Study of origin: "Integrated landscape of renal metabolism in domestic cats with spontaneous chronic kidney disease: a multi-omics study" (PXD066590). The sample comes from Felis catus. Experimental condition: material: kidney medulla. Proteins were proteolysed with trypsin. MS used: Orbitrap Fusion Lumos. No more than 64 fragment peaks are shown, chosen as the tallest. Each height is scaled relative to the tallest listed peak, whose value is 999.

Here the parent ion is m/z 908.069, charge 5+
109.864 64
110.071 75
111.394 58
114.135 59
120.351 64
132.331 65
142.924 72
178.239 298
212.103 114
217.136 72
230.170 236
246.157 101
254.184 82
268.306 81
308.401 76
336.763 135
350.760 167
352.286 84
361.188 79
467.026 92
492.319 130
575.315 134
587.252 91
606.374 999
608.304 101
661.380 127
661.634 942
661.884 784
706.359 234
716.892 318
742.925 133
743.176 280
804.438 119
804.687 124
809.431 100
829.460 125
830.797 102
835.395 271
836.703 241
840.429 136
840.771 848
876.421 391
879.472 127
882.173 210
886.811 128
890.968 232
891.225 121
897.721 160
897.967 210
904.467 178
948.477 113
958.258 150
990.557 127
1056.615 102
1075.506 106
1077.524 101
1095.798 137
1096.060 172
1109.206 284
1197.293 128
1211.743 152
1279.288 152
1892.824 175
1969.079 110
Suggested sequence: (+229.16)-LK(+229.16)PGEIDPN(+0.98)PETK(+229.16)PARPDPIDMDEDELEMLSEAR
Confidence: 40%
Alternatives: (+229.16)-LK(+229.16)PGEIDPNPETK(+229.16)PARPDPIDMDEDELEMLSEAR at M+1 (35%)
The extra dalton could be deamidation or an isotope peak.
Precursor neutral mass: 4535.309 Da
Marked peaks (top candidate): 230.170 -> tag ion, 246.157 -> y2, 350.760 -> b2²⁺, 492.319 -> b5²⁺, 575.315 -> y5, 606.374 -> b7²⁺, 706.359 -> y6, 835.395 -> y7, 882.173 -> b18³⁺, 904.467 -> precursor-H2O⁵⁺, 948.477 -> y8, 990.557 -> b21³⁺, 1077.524 -> y9, 1109.206 -> y27³⁺, 1211.743 -> b7, 1892.824 -> y16